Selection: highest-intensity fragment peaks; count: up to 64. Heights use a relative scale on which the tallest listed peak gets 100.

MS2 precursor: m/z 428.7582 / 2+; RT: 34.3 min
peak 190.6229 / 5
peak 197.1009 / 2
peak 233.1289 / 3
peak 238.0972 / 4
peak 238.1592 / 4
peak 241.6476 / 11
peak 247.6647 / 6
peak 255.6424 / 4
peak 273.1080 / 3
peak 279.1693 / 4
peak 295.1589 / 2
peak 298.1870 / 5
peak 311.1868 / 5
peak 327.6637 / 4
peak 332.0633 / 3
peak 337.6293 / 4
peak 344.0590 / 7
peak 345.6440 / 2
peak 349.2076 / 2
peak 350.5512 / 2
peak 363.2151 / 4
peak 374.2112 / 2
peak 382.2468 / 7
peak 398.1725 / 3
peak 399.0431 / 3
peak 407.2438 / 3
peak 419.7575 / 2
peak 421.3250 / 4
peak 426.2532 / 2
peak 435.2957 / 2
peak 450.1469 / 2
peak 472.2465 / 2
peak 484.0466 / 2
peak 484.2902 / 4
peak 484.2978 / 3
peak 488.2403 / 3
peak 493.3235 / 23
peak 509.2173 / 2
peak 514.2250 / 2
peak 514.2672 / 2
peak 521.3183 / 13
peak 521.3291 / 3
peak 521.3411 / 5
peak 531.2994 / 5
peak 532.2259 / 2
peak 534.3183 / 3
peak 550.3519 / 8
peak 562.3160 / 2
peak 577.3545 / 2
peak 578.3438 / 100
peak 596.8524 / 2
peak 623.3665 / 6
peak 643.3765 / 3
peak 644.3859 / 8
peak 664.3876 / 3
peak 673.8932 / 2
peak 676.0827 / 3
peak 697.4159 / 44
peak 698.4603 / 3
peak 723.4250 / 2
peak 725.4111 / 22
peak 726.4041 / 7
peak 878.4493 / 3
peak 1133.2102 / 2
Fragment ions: 279.1693 is y2 +FL, 643.3765 is y6, 311.1868 is b3 +GRP, 521.3183 is b5 +PL, 578.3438 is b6 +G, 725.4111 is b7 +F, 363.2151 is b7²⁺, 197.1009 is b2-NH3, 493.3235 is a5, 697.4159 is a7, 419.7575 is p-H2O²⁺
Top candidate: GRPPLGFL
Chance of being right: 98%
Mods: none
Calculated monoisotopic mass: 855.4967 Da
Mass error: +6.0 ppm
Explained intensity: 53%
Cleavages seen: 5 of 7
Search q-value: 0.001
Order not fixed by the main ion series: G1-R2, P4-L5

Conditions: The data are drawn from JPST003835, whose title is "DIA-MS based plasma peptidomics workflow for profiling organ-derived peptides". Organism(s): Mus musculus. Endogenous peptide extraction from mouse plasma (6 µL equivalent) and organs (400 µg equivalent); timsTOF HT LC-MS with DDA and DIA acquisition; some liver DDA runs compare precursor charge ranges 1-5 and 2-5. Sample details: material: muscle; extract: endogenous peptide extract. Proteolytic digestion was not part of the sample preparation. Mass spectrometer used: timsTOF HT.